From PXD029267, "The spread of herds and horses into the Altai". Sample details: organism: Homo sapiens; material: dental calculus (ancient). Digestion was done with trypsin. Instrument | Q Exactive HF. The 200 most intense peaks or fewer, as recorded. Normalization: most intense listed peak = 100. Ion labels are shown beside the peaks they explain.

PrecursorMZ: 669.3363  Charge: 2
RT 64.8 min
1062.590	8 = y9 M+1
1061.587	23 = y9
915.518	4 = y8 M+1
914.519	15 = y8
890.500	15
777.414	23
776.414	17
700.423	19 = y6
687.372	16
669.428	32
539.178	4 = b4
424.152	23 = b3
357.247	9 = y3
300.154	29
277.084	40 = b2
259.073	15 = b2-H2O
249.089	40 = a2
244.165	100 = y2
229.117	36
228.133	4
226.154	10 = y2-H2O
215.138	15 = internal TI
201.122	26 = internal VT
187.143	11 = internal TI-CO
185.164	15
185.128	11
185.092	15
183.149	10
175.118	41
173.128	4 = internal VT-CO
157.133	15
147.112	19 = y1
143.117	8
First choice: M[Oxidation]EFDVTIEIPK 99%
Formula: C60H96N12O20S; Monoisotopic mass: 1336.6585 Da; Explained intensity: 57%; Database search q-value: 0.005; Order not shown by the fragments: M1-E2, T6-E8